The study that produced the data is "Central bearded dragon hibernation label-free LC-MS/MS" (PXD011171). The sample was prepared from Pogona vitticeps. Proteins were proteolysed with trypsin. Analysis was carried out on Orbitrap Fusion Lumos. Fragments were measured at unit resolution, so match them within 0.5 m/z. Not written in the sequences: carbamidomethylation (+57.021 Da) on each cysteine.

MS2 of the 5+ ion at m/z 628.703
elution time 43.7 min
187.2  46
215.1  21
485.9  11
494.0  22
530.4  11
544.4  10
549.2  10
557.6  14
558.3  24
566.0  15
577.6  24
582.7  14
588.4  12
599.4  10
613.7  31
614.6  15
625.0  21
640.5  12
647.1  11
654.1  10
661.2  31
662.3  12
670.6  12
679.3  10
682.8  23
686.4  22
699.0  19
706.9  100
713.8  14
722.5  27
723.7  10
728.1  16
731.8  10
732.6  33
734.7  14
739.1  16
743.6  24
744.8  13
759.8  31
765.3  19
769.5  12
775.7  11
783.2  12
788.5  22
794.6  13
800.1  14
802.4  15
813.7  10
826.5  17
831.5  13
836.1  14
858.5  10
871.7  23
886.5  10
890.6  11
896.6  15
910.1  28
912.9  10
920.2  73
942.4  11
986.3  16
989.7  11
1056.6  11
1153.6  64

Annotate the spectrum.
  896.6 y8
  1056.6 y9
  1153.6 y10
  920.2 y15^2
  613.7 y15^3
  759.8 y19^3
  910.1 y24^3
  942.4 y25^3
  215.1 b2
  187.2 a2
  871.7 y14^2 or y22^3

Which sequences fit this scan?
TLTPGGHAEHDGKPYCHKPCYATLFGPK
Reliability: 99%
Alternatives: none close

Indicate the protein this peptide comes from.
Cysteine-rich protein 2 (LOC110089733, A0A6J0V8W7), residues 38 to 65.

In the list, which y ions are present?
y8, y9, y10, y15, y19, y24 and y25.

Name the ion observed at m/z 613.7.
You are looking at y15^3 at m/z 613.7, which corresponds to the last 15 residues (PYCHKPCYATLFGPK), charge 3+.

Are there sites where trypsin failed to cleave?
None.